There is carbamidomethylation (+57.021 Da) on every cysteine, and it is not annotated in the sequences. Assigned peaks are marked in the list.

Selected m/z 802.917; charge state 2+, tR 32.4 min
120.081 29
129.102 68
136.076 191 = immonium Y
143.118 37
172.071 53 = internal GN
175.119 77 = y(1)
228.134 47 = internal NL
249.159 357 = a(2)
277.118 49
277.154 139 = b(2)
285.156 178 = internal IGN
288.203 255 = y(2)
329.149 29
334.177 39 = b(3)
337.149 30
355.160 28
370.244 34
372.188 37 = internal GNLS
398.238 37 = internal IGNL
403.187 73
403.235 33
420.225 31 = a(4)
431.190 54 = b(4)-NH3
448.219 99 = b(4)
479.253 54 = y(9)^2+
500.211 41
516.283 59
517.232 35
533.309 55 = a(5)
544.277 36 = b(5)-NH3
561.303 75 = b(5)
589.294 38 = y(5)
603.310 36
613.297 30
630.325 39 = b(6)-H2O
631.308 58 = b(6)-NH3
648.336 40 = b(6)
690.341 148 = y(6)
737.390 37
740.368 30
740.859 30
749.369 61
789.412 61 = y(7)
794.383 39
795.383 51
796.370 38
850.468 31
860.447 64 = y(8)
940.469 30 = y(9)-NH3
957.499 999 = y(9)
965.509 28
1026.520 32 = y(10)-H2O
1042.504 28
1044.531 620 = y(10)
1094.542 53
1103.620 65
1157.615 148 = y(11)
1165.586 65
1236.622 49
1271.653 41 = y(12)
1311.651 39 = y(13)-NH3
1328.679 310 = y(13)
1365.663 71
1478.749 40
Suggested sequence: YIGNLSPAVTADDLR (confidence 99%)
Chemical formula: C70H113N19O24
Share of listed intensity explained: 77%
Cleavages seen: 11 of 14
Protein: Insulin-like growth factor 2 mRNA-binding protein 2 (IGF2BP2, Q9Y6M1)
Taxon: Homo sapiens
Precursor neutral mass: 1603.819 Da
Order taken from the database: Y1-I2, A11-D13

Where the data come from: The material is from Homo sapiens. Fragmentation was done with HCD.